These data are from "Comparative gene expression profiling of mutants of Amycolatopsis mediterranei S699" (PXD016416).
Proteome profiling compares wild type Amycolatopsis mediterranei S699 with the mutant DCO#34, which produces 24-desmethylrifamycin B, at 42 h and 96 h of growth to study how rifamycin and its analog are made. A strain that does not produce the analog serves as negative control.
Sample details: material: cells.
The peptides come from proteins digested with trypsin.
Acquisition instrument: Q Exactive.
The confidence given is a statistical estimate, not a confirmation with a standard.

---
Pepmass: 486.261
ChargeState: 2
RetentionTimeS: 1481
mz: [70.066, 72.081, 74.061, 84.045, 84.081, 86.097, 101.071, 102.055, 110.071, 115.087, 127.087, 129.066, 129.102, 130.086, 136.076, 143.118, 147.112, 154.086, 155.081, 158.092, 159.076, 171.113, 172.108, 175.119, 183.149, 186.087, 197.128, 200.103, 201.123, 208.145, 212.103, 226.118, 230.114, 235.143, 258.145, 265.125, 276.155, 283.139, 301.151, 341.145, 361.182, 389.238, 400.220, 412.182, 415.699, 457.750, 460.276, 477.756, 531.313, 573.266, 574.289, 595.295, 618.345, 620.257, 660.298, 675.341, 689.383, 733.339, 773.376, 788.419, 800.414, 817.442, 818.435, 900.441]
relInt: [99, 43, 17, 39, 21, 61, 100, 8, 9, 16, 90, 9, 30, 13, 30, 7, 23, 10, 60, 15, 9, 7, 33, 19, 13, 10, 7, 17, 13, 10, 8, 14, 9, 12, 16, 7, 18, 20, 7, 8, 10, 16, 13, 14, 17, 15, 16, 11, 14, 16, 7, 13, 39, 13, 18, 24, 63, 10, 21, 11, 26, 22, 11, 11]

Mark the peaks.
147.11 y1 +K; 276.16 y2 +E; 389.24 y3 +L; 460.28 y4 +A; 531.31 y5 +A; 618.35 y6 +S; 689.38 y7 +A; 817.44 y8 +Q; 457.75 y9^2+ +P; 155.08 b2 +GP; 283.14 b3 +Q; 129.10 y1-H2O; 130.09 y1-NH3; 258.15 y2-H2O; 800.41 y8-NH3; 400.22 y8-H2O^2+; 127.09 a2; 159.08 internal-AS; 172.11 internal-QA-CO; 200.10 internal-QA; 212.10 internal-ASA-H2O; 226.12 internal-PQ; 230.11 internal-ASA; 301.15 internal-ASAA; 70.07 immonium P; 84.05 immonium E-H2O; 84.08 immonium K-NH3; 86.10 immonium L/I; 101.07 immonium Q; 102.06 immonium E

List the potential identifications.
GPQASAALEK - 99%

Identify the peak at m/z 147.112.
Identity of m/z 147.112: y1 - the last residue (K), charge 1+.

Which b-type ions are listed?
b2 and b3.

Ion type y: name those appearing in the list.
y1, y2, y3, y4, y5, y6, y7, y8 and y9.